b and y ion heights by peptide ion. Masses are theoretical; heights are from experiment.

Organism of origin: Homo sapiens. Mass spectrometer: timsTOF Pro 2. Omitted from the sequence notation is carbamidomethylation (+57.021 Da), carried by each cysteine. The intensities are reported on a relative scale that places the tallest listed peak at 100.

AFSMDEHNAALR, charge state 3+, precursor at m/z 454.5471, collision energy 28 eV
> 810.422 Th, 43 [y(7)]
> 681.379 Th, 100 [y(6)]
> 544.320 Th, 38 [y(5)]
> 528.748 Th, 94 [y(9)++]
> 430.277 Th, 62 [y(4)]
> 405.714 Th, 62 [y(7)++]
> 359.240 Th, 57 [y(3)]

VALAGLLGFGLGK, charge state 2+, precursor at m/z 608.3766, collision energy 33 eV
> 1116.678 Th, 5 [y(12)]
> 1045.641 Th, 17 [y(11)]
> 932.556 Th, 45 [y(10)]
> 861.519 Th, 58 [y(9)]
> 804.498 Th, 28 [y(8)]
> 691.414 Th, 44 [y(7)]
> 638.424 Th, 9 [b(7)]
> 578.330 Th, 100 [y(6)]
> 525.340 Th, 21 [b(6)]
> 521.308 Th, 7 [y(5)]
> 412.255 Th, 21 [b(5)]
> 374.240 Th, 18 [y(4)]
> 355.234 Th, 44 [b(4)]
> 317.218 Th, 6 [y(3)]
> 284.197 Th, 19 [b(3)]

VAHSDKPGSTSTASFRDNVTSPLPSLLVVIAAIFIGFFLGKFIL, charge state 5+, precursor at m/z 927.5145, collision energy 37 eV
> 1610.354 Th, 45 [b(32)++]
> 1556.924 Th, 31 [y(14)]
> 1383.707 Th, 15 [b(27)++]
> 1327.164 Th, 12 [b(26)++]
> 1270.622 Th, 54 [b(25)++]
> 1178.580 Th, 87 [b(23)++]
> 1073.512 Th, 55 [b(21)++]
> 1041.613 Th, 12 [y(9)]
> 1029.996 Th, 75 [b(20)++]
> 984.592 Th, 43 [y(8)]
> 934.576 Th, 31 [y(17)++]
> 879.432 Th, 100 [b(9)]
> 837.523 Th, 12 [y(7)]
> 620.302 Th, 43 [b(13)++]
> 577.371 Th, 65 [y(5)]
> 510.231 Th, 43 [b(5)]
> 245.186 Th, 93 [y(2)]